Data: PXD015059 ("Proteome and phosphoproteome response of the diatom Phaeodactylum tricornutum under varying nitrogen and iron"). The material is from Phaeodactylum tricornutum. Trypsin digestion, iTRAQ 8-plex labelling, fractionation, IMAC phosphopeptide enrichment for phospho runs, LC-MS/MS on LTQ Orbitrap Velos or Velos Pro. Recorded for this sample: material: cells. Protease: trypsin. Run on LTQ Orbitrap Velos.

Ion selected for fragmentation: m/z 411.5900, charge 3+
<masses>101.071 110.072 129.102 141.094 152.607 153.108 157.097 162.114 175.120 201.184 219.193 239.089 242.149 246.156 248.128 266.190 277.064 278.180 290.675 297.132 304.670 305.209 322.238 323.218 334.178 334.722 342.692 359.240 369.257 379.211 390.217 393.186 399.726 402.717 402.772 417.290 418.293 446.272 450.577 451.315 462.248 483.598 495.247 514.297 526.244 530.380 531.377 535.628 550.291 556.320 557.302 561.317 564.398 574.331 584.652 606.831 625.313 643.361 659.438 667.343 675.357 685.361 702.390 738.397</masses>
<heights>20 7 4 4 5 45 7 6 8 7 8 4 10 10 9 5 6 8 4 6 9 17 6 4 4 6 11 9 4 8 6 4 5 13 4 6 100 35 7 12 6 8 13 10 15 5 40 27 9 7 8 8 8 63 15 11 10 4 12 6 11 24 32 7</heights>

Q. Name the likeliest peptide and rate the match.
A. [iTRAQ8plex]-LLQQSLAR
How sure: 0.99

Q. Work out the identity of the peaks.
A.
  101.071 Q immonium
  175.120 y1
  242.149 int. LQ
  246.156 y2
  342.692 y6-H2O++
  359.240 y3
  399.726 y7-NH3++
  418.293 b1
  446.272 y4
  531.377 b2
  556.320 y5-H2O
  557.302 y5-NH3
  574.331 y5
  659.438 b3
  685.361 y6-NH3
  702.390 y6

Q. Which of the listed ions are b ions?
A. b1, b2 and b3.

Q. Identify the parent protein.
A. Uncharacterized protein (PHATRDRAFT_49301, B7GA54), residues 8 to 15.

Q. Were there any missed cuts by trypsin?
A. None were missed.

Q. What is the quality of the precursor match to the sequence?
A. Theoretical m/z = 411.5925, thus error = -6.0 ppm.